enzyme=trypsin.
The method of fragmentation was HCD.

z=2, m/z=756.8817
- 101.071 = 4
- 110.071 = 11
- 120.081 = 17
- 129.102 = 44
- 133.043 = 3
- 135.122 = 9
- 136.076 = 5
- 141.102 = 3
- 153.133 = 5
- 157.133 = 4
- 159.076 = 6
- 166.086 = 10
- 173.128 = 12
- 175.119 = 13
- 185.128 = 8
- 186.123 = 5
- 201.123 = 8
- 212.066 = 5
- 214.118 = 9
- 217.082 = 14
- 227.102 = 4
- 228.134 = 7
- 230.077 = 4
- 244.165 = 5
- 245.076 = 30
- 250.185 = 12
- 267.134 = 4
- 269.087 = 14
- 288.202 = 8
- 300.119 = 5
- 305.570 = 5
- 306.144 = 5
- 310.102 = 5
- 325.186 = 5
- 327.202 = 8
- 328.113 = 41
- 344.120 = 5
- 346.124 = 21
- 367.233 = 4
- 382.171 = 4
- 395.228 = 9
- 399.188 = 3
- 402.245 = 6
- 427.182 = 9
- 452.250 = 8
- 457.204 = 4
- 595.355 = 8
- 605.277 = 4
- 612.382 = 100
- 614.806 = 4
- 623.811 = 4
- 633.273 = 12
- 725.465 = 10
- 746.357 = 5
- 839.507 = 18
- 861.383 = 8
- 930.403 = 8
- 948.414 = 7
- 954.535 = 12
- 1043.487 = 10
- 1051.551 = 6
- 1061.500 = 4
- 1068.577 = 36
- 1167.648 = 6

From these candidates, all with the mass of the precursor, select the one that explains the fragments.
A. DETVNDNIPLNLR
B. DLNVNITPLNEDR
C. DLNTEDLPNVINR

A, DETVNDNIPLNLR. Matched b and y fragment ions: 11 for A, 1 for B and 2 for C.

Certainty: 99%
Peak identities: int(TV-CO) 173.13 | y1 175.12 | int(VN-CO) 186.12 | int(TV) 201.12 | int(VN) 214.12 | a2 217.08 | int(NI) 228.13 | int(ND) 230.08 | b2 245.08 | y2 288.20 | int(NIP) 325.19 | b3-H2O 328.11 | int(NDN) 344.12 | b3 346.12 | y3 402.25 | b4-H2O 427.18 | int(NDNI) 457.20 | y5-NH3 595.36 | y5 612.38 | y6 725.47 | y7 839.51 | y8 954.54 | y9-NH3 1051.55 | y9 1068.58 | y10 1167.65